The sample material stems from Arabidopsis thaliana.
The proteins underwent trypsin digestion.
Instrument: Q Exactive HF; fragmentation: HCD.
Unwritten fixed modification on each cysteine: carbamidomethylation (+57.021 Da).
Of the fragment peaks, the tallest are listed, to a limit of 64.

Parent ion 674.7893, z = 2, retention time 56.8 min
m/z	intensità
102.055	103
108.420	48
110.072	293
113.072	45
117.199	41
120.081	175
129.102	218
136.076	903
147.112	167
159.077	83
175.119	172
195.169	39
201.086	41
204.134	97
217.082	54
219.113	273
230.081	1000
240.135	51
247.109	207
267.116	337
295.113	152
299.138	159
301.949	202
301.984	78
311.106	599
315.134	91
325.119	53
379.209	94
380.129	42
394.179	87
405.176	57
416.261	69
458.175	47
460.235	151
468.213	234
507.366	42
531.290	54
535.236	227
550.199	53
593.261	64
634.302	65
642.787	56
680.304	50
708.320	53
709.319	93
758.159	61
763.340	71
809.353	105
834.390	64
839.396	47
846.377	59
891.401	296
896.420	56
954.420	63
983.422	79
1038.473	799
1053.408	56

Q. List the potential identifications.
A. YM[Oxidation]FGAEVTDDGK
How sure: near certain
Lower-ranked matches: n/a

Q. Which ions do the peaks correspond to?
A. imm(E) = 102.055; imm(F) = 120.081; y1-18 = 129.102; imm(Y) = 136.076; y1 = 147.112; y2 = 204.134; b2-64 = 247.109; b2 = 311.106; b3-64 = 394.179; internal FGAE = 405.176; b3 = 458.175; y5 = 535.236; y11^2 = 593.261; y6 = 634.302; parent-64^2 = 642.787; y7 = 763.340; y8 = 834.390; y9 = 891.401; y10 = 1038.473

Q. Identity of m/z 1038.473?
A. At m/z 1038.473 the ion is y10, which denotes the last 10 residues (FGAEVTDDGK), charge 1+.

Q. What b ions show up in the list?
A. b2 and b3.

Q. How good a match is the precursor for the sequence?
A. Calculation gives m/z 674.7899, hence an error of -0.9 ppm.

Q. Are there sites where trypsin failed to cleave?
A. No missed sites.